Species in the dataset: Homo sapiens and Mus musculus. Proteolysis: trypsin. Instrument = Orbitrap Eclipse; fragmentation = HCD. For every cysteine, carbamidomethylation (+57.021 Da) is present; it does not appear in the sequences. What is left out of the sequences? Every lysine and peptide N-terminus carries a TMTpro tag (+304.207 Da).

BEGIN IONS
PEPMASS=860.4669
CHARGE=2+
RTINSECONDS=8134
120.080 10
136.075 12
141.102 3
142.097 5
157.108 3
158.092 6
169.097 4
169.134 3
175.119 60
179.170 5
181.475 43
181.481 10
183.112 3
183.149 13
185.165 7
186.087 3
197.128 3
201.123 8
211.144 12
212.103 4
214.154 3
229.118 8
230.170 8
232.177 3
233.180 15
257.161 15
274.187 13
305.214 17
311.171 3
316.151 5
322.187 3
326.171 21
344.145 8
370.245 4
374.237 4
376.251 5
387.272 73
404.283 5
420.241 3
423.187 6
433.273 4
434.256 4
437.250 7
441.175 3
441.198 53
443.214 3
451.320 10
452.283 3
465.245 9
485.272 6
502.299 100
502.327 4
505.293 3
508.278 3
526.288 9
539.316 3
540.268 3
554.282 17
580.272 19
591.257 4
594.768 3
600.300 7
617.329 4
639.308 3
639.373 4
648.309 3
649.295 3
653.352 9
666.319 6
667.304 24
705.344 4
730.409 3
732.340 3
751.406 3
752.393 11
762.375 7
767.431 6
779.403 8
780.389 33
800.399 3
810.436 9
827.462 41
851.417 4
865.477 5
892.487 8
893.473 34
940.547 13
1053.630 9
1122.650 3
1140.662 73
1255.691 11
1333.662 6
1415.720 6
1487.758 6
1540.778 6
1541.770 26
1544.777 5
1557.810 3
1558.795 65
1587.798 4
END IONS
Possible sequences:
* CN(+0.98)SLLPLDDIVR: 0.99
Mods: deamidation on N2; Bond coverage: 11 of 11; Precursor neutral mass: 1718.919 Da; Residues the ladder does not order: none
What each peak is:
157.108,y1-H2O
158.092,y1-NH3
175.119,y1
183.112,SL-H2O internal
183.149,LP-CO internal
201.123,SL internal
211.144,LP internal
229.118,LD internal
257.161,y2-NH3
274.187,y2
305.214,intact tag
316.151,N(+0.98)SL internal
326.171,PLD internal
344.145,LDD internal
370.245,y3-NH3
387.272,y3
437.250,a1
441.198,PLDD internal
443.214,DDIV internal
465.245,b1
485.272,y4-NH3
502.299,y4
554.282,PLDDI internal
580.272,b2
600.300,y5-NH3
617.329,y5
639.308,a3
649.295,b3-H2O
653.352,PLDDIV internal
667.304,b3
730.409,y6
752.393,a4
762.375,b4-H2O
780.389,b4
810.436,y7-NH3
827.462,y7
865.477,a5
893.473,b5
940.547,y8
1053.630,y9
1122.650,y10-H2O
1140.662,y10
1255.691,y11
1333.662,b9